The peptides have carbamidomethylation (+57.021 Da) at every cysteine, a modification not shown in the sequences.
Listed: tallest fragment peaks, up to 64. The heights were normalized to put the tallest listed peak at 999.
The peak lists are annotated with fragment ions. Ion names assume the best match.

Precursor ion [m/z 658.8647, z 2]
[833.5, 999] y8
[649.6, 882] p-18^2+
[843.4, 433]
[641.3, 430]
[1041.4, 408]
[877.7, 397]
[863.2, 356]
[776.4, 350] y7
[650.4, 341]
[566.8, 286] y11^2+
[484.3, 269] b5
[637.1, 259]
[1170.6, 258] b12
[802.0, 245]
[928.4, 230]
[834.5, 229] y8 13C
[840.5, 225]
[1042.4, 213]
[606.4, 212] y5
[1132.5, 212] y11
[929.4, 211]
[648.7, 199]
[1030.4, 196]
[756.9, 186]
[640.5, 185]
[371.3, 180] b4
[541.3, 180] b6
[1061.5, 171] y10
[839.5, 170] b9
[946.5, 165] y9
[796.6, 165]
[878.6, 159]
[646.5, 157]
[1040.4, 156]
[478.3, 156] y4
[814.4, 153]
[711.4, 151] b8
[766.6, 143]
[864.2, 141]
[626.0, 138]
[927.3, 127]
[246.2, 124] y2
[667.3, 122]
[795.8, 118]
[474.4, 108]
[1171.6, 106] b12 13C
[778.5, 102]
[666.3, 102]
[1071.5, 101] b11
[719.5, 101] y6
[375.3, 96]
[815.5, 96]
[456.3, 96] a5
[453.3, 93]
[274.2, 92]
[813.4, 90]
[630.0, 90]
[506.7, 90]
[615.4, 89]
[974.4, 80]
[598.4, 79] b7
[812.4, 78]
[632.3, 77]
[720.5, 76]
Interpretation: AIADLGGLQTMVK
Conf.: 0.99
Calculated mass: 1315.7170 Da | Share of listed intensity explained: 42% | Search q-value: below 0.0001

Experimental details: Species of origin: Magallana gigas. The sample: material: gill mitochondria; extract: phosphoprotein-enriched mitochondrial proteins. The peptides come from proteins digested with trypsin. Fragmentation: CID. Expect fragment mass errors of up to 0.5 m/z.